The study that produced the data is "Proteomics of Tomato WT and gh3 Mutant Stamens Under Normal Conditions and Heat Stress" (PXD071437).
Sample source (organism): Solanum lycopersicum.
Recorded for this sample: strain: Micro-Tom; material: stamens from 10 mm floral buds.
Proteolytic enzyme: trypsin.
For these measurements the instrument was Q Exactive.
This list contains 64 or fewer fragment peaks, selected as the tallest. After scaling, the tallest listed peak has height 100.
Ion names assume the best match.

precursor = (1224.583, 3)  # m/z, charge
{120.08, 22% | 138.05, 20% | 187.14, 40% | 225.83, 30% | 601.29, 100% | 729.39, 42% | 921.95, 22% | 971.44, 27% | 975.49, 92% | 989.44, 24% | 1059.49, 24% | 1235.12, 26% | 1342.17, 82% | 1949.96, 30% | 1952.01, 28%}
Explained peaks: {"601.29": "y5", "975.49": "y17++", "1342.17": "y25++", "729.39": "y6", "187.14": "a2", "1949.96": "y17", "971.44": "b9-H2O", "989.44": "b9", "120.08": "immonium F"}
Leading candidate: TLESEDTNVGSAAVNSFPSEESQAFVFVKPEEAR (toss-up, 60%)